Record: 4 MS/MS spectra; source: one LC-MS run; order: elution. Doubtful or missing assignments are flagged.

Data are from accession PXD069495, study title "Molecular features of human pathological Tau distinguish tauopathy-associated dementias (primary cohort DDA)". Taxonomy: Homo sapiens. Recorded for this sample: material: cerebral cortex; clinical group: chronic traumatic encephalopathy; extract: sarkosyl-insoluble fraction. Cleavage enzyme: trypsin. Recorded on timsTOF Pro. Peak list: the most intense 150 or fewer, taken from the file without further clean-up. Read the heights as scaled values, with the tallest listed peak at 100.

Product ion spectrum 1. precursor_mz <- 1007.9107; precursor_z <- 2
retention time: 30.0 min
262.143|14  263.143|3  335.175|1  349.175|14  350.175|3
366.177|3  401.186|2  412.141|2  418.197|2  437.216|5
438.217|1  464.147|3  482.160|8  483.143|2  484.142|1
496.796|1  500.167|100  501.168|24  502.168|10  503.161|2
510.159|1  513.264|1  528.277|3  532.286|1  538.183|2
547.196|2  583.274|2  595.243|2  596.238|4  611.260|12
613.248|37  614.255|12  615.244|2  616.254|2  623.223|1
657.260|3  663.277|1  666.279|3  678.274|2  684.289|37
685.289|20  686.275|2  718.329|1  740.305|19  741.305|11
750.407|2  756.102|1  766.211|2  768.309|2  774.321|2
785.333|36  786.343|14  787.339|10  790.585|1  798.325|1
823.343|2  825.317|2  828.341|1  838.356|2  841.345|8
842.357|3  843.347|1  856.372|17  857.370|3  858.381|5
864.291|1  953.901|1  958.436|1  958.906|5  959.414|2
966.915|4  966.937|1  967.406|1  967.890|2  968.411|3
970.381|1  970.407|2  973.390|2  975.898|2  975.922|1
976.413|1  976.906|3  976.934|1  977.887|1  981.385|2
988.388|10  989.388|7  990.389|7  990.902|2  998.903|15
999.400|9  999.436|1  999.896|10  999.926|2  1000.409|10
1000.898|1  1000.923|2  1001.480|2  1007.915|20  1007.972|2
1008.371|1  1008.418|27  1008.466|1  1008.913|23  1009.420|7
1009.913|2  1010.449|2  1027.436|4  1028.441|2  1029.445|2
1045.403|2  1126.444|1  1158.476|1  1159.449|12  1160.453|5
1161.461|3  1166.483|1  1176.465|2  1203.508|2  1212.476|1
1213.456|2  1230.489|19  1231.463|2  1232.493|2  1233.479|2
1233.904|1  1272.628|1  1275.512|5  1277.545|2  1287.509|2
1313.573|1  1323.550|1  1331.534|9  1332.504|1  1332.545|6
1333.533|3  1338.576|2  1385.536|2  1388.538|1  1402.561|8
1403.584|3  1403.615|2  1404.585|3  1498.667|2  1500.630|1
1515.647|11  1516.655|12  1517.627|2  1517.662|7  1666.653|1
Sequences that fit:
- HLDAC(+71.04)ETM(+15.99)GNATAIC(+47.98)SDK (probable)
Intensity explained: 80%
Assigned peaks: 262.143 (y2), 349.175 (y3), 350.175 (y3 13C), 366.177 (b3), 437.216 (b4), 438.217 (b4 13C), 482.160 (y4-H2O), 483.143 (y4-NH3), 484.142 (y4-NH3 13C), 500.167 (y4), 501.168 (y4 13C), 502.168 (y4 13C2), 595.243 (y5-H2O), 611.260 (b5), 613.248 (y5), 614.255 (y5 13C), 657.260 (b12-H2O²⁺), 666.279 (b12²⁺), 684.289 (y6), 685.289 (y6 13C), 740.305 (b6), 741.305 (b6 13C), 768.309 (y7-NH3), 785.333 (y7), 786.343 (y7 13C), 787.339 (y7 13C2), 823.343 (b7-H2O), 825.317 (y15²⁺), 838.356 (y8-H2O), 841.345 (b7), 856.372 (y8), 857.370 (y8 13C), 970.381 (b8-H2O), 970.407 (y9), 988.388 (b8), 989.388 (b8 13C), 990.389 (b8 13C2), 998.903 (p-H2O²⁺), 999.400 (p-H2O²⁺ 13C), 999.896 (p-H2O²⁺ 13C2), 1007.915 (p²⁺), 1008.418 (p²⁺ 13C), 1008.913 (p²⁺ 13C2), 1009.420 (p²⁺ 13C3), 1027.436 (y10), 1028.441 (y10 13C), 1029.445 (y10 13C2), 1045.403 (b9), 1159.449 (b10), 1160.453 (b10 13C), 1161.461 (b10 13C2), 1166.483 (b11-CH4SO), 1212.476 (b11-H2O), 1213.456 (b11-NH3), 1230.489 (b11), 1275.512 (y12), 1331.534 (b12), 1332.545 (b12 13C), 1338.576 (b13-CH4SO), 1385.536 (b13-NH3), 1402.561 (b13), 1515.647 (b14), 1516.655 (b14 13C), 1517.662 (b14 13C2), 1666.653 (b15)

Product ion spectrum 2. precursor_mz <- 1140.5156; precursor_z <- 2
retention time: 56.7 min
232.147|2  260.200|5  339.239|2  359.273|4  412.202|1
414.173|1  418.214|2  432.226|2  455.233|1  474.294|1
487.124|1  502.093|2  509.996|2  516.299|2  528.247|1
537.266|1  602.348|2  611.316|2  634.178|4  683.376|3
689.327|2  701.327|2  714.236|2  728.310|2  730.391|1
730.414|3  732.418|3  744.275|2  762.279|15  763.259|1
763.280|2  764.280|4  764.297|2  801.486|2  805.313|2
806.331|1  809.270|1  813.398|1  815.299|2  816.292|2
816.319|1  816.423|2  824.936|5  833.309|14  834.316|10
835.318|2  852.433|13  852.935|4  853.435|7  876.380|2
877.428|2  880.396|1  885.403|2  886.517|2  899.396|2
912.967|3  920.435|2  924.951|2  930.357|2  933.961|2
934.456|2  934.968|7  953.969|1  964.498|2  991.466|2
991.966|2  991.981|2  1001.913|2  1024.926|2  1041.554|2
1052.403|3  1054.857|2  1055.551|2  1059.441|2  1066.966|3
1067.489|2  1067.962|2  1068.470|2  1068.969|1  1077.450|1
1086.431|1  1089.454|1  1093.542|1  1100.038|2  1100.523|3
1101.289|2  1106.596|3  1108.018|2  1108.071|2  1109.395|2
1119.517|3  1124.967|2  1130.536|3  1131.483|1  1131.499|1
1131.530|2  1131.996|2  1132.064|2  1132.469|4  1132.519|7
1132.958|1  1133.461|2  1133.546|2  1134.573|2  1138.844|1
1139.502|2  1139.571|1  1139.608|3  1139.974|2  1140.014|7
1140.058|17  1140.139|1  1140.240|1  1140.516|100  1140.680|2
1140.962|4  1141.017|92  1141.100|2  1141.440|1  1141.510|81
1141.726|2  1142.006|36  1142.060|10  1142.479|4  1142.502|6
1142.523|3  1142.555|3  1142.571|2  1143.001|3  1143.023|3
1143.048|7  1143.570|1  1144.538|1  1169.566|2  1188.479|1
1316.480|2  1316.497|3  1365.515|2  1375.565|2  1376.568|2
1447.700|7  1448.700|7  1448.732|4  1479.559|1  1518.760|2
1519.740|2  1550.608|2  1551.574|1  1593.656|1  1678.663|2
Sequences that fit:
- FC(+47.98)DYGKAPGAEEYAQQDVLK (probable)
Intensity explained: 19%
Assigned peaks: 260.200 (y2), 474.294 (y4), 602.348 (y5), 634.178 (b5), 730.414 (y6), 744.275 (b6-H2O), 762.279 (b6), 763.280 (b6 13C), 805.313 (a7), 815.299 (b7-H2O), 816.292 (b7-NH3), 833.309 (b7), 834.316 (b7 13C), 835.318 (b7 13C2), 852.433 (y16²⁺), 852.935 (y16²⁺ 13C), 853.435 (y16²⁺ 13C2), 924.951 (y17-H2O²⁺), 930.357 (b8), 933.961 (y17²⁺), 934.456 (y17²⁺ 13C), 964.498 (y8), 991.466 (y18²⁺), 991.966 (y18²⁺ 13C), 1001.913 (b18-H2O²⁺), 1066.966 (y19²⁺), 1093.542 (y9), 1131.499 (p-H2O²⁺), 1131.996 (p-H2O²⁺ 13C), 1316.497 (b12), 1447.700 (y13), 1448.700 (y13 13C), 1479.559 (b13), 1518.760 (y14), 1550.608 (b14), 1678.663 (b15)

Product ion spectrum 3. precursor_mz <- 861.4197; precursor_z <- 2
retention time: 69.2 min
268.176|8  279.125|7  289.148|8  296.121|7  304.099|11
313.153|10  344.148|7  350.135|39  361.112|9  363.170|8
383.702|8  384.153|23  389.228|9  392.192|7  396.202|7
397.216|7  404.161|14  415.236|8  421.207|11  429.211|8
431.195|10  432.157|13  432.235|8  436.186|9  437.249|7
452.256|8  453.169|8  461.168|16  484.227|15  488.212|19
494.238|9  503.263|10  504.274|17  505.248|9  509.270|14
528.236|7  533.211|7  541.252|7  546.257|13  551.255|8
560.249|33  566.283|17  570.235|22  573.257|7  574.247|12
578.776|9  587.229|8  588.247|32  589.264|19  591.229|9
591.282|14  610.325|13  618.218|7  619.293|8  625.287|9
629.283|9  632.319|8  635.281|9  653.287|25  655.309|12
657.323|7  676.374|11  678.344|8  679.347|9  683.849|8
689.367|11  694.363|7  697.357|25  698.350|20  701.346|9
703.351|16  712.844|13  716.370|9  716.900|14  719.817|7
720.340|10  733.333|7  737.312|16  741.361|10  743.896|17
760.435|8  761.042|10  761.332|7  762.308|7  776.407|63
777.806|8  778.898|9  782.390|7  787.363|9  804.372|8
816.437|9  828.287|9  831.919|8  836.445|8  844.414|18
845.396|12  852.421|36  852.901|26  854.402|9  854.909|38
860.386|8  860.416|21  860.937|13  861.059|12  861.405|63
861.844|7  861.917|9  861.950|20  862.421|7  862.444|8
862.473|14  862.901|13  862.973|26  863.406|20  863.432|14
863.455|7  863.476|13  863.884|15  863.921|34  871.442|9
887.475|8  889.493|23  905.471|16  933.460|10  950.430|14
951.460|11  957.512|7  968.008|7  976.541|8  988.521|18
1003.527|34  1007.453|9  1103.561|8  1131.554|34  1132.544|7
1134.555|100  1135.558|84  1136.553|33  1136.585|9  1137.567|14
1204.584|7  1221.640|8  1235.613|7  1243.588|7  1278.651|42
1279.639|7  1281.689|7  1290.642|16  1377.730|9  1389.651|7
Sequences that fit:
- QYADIC(+71.04)LFSTAQYK (favoured)
Assigned peaks: 363.170 (b3), 421.207 (y3-NH3), 461.168 (b4-NH3), 509.270 (y4), 566.283 (y9²⁺), 574.247 (b5-NH3), 591.282 (b5), 610.325 (y5), 679.347 (y6-H2O), 697.357 (y6), 844.414 (y7), 852.421 (p-H2O²⁺), 852.901 (p-NH3²⁺), 957.512 (y8), 1131.554 (y9)

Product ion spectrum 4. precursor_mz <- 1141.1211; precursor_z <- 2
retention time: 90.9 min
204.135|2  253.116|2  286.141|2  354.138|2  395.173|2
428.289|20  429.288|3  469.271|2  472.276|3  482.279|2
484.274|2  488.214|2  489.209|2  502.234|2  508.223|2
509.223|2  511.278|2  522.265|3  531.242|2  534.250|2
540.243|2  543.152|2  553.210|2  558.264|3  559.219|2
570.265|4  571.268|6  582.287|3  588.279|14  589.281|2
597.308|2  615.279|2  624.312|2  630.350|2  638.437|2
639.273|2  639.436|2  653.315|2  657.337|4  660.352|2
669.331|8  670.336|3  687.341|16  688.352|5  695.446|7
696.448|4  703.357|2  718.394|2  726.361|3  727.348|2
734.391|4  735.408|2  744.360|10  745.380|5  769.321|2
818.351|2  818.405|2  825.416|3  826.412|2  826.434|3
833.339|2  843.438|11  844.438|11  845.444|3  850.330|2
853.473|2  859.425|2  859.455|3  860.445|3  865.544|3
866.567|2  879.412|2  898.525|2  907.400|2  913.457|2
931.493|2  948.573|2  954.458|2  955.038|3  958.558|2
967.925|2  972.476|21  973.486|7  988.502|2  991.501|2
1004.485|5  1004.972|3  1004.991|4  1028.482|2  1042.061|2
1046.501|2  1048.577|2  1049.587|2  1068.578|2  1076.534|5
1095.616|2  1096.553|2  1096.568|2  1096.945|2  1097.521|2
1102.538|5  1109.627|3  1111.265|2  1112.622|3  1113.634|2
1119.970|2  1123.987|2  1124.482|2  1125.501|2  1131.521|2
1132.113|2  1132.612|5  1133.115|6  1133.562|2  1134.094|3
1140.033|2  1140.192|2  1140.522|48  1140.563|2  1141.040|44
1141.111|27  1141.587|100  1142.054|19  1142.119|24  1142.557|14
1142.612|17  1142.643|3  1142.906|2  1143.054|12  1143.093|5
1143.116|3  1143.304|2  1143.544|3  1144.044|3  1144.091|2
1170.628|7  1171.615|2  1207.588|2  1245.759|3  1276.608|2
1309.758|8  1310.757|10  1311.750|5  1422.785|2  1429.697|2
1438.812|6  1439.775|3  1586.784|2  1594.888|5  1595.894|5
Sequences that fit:
- VSWSQVGVEPSIM(+15.99)GIGPIPAIK (probable)
Intensity explained: 33%
Cleavage: one end was not made by the enzyme
Assigned peaks: 286.141 (GVE internal), 428.289 (y4), 429.288 (y4 13C), 489.209 (SWSQ internal), 502.234 (PSIM(+15.99)G internal), 570.265 (b5-H2O), 588.279 (b5), 589.281 (b5 13C), 638.437 (y6), 669.331 (b6-H2O), 670.336 (b6-H2O 13C), 687.341 (b6), 695.446 (y7), 696.448 (y7 13C), 726.361 (b7-H2O), 727.348 (b7-NH3), 744.360 (b7), 825.416 (b8-H2O), 826.412 (b8-H2O 13C), 843.438 (b8), 844.438 (b8 13C), 845.444 (b8 13C2), 865.544 (y9), 954.458 (b9-H2O), 955.038 (y19²⁺), 972.476 (b9), 973.486 (b9 13C), 1132.113 (p-H2O²⁺), 1132.612 (p-NH3²⁺), 1133.115 (p-NH3²⁺ 13C), 1141.111 (p²⁺), 1245.759 (y13-CH4SO), 1309.758 (y13), 1310.757 (y13 13C), 1311.750 (y13 13C2), 1438.812 (y14), 1586.784 (b15), 1594.888 (y16), 1595.894 (y16 13C)